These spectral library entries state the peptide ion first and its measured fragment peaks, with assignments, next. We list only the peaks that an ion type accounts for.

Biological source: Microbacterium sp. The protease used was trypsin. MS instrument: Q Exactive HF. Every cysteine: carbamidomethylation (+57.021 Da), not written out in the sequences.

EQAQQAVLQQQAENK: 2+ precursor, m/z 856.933
peak_mz=129.102, abundance=96, id=y1-H2O+
peak_mz=147.113, abundance=75, id=y1+
peak_mz=200.103, abundance=497, id=internal QA
peak_mz=240.098, abundance=875, id=b2-H2O+
peak_mz=241.081, abundance=58, id=b2-NH3+
peak_mz=244.130, abundance=65, id=y2-NH3+
peak_mz=257.125, abundance=211, id=internal QQ
peak_mz=258.108, abundance=408, id=b2+
peak_mz=261.156, abundance=355, id=y2+
peak_mz=311.134, abundance=798, id=b3-H2O+
peak_mz=328.161, abundance=438, id=internal QAQ
peak_mz=329.144, abundance=70, id=b3+
peak_mz=372.188, abundance=99, id=y3-H2O+
peak_mz=390.196, abundance=71, id=y3+
peak_mz=439.196, abundance=360, id=b4-H2O+
peak_mz=440.178, abundance=76, id=b4-NH3+
peak_mz=457.200, abundance=88, id=b4+
peak_mz=461.237, abundance=307, id=y4+
peak_mz=498.264, abundance=94, id=internal LQQQ
peak_mz=567.251, abundance=309, id=b5-H2O+
peak_mz=572.269, abundance=57, id=y5-NH3+
peak_mz=585.260, abundance=80, id=b5+
peak_mz=589.292, abundance=181, id=y5+
peak_mz=638.288, abundance=485, id=b6-H2O+
peak_mz=656.299, abundance=80, id=b6+
peak_mz=700.328, abundance=244, id=y6-NH3+
peak_mz=717.353, abundance=267, id=y6+
peak_mz=737.359, abundance=66, id=b7-H2O+
peak_mz=827.392, abundance=66, id=y7-H2O+
peak_mz=828.387, abundance=181, id=y7-NH3+
peak_mz=845.411, abundance=400, id=y7+
peak_mz=868.452, abundance=67, id=b8+
peak_mz=941.468, abundance=96, id=y8-NH3+
peak_mz=958.494, abundance=999, id=y8+
peak_mz=1057.560, abundance=589, id=y9+
peak_mz=1111.563, abundance=58, id=y10-NH3+
peak_mz=1128.600, abundance=739, id=y10+
peak_mz=1239.629, abundance=203, id=y11-NH3+
peak_mz=1384.704, abundance=63, id=y12+
peak_mz=1455.750, abundance=201, id=y13+
P(correct): 99%